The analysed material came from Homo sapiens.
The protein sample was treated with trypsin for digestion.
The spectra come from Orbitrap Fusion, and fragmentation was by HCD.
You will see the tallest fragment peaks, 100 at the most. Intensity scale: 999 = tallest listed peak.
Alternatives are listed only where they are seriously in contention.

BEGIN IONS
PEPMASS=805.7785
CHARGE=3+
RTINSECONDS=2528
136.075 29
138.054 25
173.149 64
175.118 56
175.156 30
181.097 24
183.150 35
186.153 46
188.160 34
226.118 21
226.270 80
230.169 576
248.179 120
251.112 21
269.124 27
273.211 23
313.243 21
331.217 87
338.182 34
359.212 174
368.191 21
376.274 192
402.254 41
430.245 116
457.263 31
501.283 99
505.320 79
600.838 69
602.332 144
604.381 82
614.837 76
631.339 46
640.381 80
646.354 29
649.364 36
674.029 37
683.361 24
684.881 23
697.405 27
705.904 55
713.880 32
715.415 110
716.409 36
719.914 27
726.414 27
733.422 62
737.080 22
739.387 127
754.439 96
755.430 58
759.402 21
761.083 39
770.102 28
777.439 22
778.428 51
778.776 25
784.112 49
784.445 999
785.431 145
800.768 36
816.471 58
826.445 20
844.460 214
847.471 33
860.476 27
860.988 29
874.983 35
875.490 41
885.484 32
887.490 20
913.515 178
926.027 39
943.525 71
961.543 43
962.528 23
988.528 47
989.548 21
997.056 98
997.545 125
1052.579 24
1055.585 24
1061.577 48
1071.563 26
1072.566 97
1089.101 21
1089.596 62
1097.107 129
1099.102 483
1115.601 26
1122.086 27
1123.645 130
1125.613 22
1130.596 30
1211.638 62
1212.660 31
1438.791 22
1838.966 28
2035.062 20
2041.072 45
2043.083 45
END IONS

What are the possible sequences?
1. (+229.16)-EAATLEVERPLPM(+15.99)EVEK(+229.16), probability 99%

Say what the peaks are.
[(376.274, "y1 +K(+229.16)"), (505.320, "y2 +E"), (604.381, "y3 +V"), (733.422, "y4 +E"), (359.212, "b1 +(+229.16)-E"), (430.245, "b2 +A"), (501.283, "b3 +A"), (602.332, "b4 +T"), (715.415, "b5 +L"), (844.460, "b6 +E"), (943.525, "b7 +V"), (1072.566, "b8 +E"), (614.837, "b9^2+ +R"), (1438.791, "b11 +PL"), (719.914, "b11^2+"), (716.409, "y4-17"), (913.515, "y6-64"), (1123.645, "y8-64"), (777.439, "y11-18^2+"), (697.405, "b5-18"), (826.445, "b6-18"), (1211.638, "b9-17"), (331.217, "a1"), (402.254, "a2"), (784.445, "precursor-64^3+"), (230.169, "tag ion")]